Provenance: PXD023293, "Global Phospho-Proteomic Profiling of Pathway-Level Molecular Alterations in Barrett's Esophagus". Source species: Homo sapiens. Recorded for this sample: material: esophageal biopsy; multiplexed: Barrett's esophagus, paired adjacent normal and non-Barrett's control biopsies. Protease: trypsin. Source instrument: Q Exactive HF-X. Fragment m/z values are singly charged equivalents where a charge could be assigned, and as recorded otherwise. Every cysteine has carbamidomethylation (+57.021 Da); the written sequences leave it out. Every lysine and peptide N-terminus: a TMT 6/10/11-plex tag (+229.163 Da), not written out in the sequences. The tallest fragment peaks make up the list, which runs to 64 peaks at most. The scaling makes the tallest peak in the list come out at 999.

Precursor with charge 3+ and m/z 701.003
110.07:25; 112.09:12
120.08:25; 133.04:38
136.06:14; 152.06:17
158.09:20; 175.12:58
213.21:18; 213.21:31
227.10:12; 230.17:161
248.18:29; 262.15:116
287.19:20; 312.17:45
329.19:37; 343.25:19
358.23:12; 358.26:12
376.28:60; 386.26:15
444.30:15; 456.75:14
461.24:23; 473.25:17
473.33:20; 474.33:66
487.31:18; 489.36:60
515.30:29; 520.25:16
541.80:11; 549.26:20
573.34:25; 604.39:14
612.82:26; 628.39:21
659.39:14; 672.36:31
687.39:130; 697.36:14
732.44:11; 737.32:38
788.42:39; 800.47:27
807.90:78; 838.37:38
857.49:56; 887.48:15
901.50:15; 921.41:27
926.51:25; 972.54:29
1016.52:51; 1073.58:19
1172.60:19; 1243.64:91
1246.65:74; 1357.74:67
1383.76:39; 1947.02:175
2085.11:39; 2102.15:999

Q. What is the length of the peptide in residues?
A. It contains 17 residues.

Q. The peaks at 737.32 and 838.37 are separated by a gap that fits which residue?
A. The peaks are 101.05 apart, matching threonine (T) with residue mass 101.05.

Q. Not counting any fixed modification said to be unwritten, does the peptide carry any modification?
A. Modified: yes (oxidation on M9).

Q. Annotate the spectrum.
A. 175.12 y1 +R | 262.15 y2 +S | 549.26 y5 +TAD | 737.32 y7 +GM | 838.37 y8 +T | 343.25 b1 +I | 444.30 b2 +T | 573.34 b3 +E | 687.39 b4 +N | 800.47 b5 +I | 857.49 b6 +G | 158.09 y1-17 | 921.41 y9-64 | 659.39 a4 | 112.09 R-17 immonium | 133.04 C(cam) immonium | 230.17 tag ion

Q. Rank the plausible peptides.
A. ITENIGCVM(ox)TGMTADSR
Match confidence: 0.99
Other possibilities: none found

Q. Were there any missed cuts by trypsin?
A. Missed sites: 0.